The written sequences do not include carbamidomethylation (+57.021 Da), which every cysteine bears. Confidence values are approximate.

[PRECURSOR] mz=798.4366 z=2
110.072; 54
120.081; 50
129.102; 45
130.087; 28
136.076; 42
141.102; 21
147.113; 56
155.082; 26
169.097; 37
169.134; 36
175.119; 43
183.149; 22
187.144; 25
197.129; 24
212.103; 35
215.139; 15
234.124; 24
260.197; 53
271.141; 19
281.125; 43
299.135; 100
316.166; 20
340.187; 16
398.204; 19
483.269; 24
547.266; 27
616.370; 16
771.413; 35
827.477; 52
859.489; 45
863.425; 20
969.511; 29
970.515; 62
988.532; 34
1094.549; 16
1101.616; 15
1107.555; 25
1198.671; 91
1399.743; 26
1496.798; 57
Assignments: 147.113 -> y1 +K, 260.197 -> y2 +I, 616.370 -> y5 +NLE, 859.489 -> y8 +GSV, 988.532 -> y9 +E, 1101.616 -> y10 +L, 1198.671 -> y11 +P, 1399.743 -> y14 +GGS, 1496.798 -> y15 +P, 197.129 -> b2 +VP, 398.204 -> b5 +GGS, 1094.549 -> b12, 129.102 -> y1-H2O, 130.087 -> y1-NH3, 970.515 -> y9-H2O, 863.425 -> b10-H2O, 169.134 -> a2, 155.082 -> int. PG, 212.103 -> int. PGG, 299.135 -> int. PGGS, 340.187 -> int. PLE
First choice: VPGGSPLEGSVNLEIK
Estimated confidence: 99%
Formula: C70H118N18O24
Calculated mass: 1594.8566 Da
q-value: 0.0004
Measured neutral mass: 1594.859 Da

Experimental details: Species in the dataset: Spodoptera frugiperda and Trichoplusia ni. The sample: strain: Sf21; material: cells; extract: tryptic peptides, high pH reversed-phase prefractionated; method: MaxQuant Andromeda peak list, HCD FTMS. The digestion used trypsin. Fragment m/z values are singly charged equivalents where a charge could be assigned, and as recorded otherwise.